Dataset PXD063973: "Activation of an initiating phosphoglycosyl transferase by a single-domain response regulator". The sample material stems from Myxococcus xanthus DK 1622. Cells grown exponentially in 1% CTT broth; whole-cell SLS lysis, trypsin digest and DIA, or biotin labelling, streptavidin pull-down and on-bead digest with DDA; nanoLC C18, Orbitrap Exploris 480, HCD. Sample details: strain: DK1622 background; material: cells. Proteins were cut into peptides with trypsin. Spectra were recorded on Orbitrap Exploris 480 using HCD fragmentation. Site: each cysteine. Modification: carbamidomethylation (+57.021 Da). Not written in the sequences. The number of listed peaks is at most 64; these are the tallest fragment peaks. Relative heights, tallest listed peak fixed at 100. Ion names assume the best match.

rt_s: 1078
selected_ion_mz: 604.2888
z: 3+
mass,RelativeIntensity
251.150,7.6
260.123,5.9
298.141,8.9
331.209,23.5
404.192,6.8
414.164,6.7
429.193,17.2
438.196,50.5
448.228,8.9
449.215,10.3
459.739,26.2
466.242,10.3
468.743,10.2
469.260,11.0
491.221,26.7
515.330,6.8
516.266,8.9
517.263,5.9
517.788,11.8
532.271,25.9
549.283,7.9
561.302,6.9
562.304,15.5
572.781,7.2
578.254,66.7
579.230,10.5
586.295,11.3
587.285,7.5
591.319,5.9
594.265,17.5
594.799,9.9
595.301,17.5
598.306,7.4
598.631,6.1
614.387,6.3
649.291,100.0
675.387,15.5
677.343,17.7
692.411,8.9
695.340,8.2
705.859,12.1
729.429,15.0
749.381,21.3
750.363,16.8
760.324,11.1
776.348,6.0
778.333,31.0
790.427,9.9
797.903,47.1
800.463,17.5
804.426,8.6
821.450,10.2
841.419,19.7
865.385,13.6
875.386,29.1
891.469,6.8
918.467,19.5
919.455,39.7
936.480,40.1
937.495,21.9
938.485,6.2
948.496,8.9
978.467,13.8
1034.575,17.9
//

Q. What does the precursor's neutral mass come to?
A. (m/z − 1.00728) × 3 = 1809.845 Da.

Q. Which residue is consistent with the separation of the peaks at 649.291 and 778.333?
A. The spacing of 129.042 matches glutamate (E), whose residue mass is 129.043.

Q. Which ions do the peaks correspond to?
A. y3+ 404.192 | y4+ 491.221 | y5+ 578.254 | y6+ 649.291 | y7+ 778.333 | y8+ 875.386 | y8++ 438.196 | b4+ 466.242 | b6+ 692.411 | b7+ 821.450 | b8+ 936.480 | b8++ 468.743 | y7-H2O+ 760.324 | y8-H2O++ 429.193 | b4-H2O+ 448.228 | b4-NH3+ 449.215 | b5-NH3+ 562.304 | b6-NH3+ 675.387 | b7-NH3+ 804.426 | b8-H2O+ 918.467 | b8-NH3+ 919.455 | b8-H2O++ 459.739 | b10-H2O++ 572.781 | b13-H2O++ 695.340 | HI internal 251.150 | PEA internal 298.141

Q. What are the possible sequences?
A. QLSHILEDPEASSNDR - 99%
Likely also present: KSPSGGDFPHADVVAVAR/3 at m/z 603.98, with y5+ 515.330 | y7+ 729.429 | y8+ 800.463 | y10+ 1034.575